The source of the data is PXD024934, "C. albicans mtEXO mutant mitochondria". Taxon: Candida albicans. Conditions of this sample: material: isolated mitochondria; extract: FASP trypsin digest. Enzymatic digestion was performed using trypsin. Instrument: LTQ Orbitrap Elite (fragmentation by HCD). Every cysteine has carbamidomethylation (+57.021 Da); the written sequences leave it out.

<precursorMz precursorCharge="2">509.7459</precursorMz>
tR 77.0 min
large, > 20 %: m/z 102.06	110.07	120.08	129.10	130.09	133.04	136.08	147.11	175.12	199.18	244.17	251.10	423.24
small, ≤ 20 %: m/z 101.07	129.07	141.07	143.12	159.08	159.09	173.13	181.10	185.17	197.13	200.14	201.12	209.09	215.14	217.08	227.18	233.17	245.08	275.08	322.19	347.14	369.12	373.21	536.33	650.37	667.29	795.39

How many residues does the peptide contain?
The peptide has 8 residues.

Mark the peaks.
175.12 (y1+), 322.19 (y2+), 423.24 (y3+), 536.33 (y4+), 650.37 (y5+), 209.09 (b2+), 369.12 (b3+), 181.10 (a2+), 101.07 (imm(Q)), 120.08 (imm(F)), 133.04 (imm(C(cam)))

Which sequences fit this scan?
[Gln->pyro-Glu]-QPCNITFR (0.99)

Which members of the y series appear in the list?
y1, y2, y3, y4 and y5.

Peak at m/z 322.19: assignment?
Peak m/z 322.19 -> y2+: the last 2 residues (FR), charge 1+.

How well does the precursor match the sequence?
The error is +6.9 ppm, given a calculated m/z of 509.7424.

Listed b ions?
b2 and b3.